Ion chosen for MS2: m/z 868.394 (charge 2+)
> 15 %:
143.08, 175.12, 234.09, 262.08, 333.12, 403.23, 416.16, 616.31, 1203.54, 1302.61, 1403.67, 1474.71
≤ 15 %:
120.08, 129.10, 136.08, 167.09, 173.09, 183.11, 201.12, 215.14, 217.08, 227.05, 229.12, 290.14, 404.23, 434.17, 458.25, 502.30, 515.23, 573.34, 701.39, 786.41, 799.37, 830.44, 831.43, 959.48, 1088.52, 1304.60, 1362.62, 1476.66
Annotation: b2 = 262.08; y10 = 1203.54; y1 = 175.12; b3 = 333.12; b4-H2O = 416.16; y13 = 1474.71; a2 = 234.09; y3 = 403.23; y11 = 1302.61; y12 = 1403.67; y9 = 1088.52; y8 = 959.48; y7 = 830.44; internal TV = 201.12; y4 = 502.30; internal AT = 173.09; y2 = 290.14; y6 = 701.39; y5 = 573.34; b4 = 434.17; b5-H2O = 515.23; internal LD = 229.12; internal TV-H2O = 183.11
Candidate: (carb)-SMATVDEEEQAVLDR
Conf.: confident
Chemical formula: C69H114N20O30S; Monoisotopic mass: 1734.7730 Da; From protein: NudC domain-containing protein 3 (NUDCD3, Q8IVD9); Location: 293-307; Organism: Homo sapiens

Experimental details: Sample species: Homo sapiens. Sample details: run type: fraction series; material: post-mortem brain tissue; clinical group: dementia; fraction: ERLIC fraction 13. Digestion: trypsin. The peptide ions were fragmented by HCD.